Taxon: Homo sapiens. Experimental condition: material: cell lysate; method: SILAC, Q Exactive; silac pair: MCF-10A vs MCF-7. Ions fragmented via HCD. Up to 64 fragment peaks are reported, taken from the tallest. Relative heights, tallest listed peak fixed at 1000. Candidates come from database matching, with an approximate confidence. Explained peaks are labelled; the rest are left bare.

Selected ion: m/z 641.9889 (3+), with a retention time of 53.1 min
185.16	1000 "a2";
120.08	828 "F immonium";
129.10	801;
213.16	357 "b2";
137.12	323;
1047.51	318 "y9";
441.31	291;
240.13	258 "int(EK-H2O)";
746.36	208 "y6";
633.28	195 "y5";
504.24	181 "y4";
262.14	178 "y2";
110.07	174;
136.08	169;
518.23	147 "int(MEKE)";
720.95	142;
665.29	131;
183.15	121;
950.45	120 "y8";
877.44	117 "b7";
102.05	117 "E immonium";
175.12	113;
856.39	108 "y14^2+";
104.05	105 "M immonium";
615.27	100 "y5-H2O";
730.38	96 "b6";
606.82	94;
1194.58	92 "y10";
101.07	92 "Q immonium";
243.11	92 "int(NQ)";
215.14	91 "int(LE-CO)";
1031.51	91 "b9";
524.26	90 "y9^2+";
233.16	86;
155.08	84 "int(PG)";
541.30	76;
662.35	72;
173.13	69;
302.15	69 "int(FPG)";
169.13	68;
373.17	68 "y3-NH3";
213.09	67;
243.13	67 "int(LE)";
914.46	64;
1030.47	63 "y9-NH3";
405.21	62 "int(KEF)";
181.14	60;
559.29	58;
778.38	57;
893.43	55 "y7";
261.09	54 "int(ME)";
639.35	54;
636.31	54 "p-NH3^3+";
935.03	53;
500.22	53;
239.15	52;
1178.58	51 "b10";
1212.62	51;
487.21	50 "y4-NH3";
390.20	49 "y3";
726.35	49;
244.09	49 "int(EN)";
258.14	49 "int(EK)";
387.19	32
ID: VLMEKEFPGFLENQKD
Conf.: high, 99%
Chemical formula: C87H134N20O27S; Mass error: +0.0 ppm; Matched intensity: 63%; From protein: Protein S100-A10 (S100A10, P60903); Neutral mass: 1922.945 Da; Stretches of unproven order: V1-L2, M3-E6, K15-D16